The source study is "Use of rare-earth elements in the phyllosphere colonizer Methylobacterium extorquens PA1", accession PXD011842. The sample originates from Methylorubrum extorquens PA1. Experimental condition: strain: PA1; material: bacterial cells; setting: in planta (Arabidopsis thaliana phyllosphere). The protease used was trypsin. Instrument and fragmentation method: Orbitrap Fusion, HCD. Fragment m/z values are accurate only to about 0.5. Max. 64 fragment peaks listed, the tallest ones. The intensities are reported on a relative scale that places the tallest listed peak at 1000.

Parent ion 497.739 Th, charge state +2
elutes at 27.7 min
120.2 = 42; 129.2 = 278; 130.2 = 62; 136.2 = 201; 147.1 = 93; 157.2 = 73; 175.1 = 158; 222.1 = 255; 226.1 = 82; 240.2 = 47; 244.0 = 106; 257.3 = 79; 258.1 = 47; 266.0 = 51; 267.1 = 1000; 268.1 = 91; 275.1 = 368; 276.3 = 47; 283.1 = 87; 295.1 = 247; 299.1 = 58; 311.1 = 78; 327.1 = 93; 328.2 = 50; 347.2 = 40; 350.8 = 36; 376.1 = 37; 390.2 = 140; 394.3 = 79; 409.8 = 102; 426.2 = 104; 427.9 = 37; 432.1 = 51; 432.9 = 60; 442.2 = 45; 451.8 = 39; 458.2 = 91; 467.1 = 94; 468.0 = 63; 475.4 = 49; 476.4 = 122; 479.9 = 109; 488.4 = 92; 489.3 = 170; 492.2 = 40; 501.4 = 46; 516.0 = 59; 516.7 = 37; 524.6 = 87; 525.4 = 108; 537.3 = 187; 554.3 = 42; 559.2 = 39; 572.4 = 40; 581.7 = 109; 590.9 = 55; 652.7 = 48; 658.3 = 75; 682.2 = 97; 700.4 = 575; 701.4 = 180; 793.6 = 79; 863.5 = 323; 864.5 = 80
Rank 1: MYYFDKK
Certainty: confident, 99%
Modifications: none
Intensity explained: 48%
Bond coverage: 6 of 6
Measured neutral mass: 993.463 Da
Order not fixed by the main ion series: none
What each peak is: 267.1 (a2), 700.4 (y5), 275.1 (y2), 863.5 (y6), 295.1 (b2), 136.2 (Imm-Y), 537.3 (y4), 701.4 (y5 13C), 390.2 (y3), 147.1 (y1), 458.2 (b3), 864.5 (y6 13C), 257.3 (y2-H2O), 120.2 (Imm-F), 350.8 (y5 2+)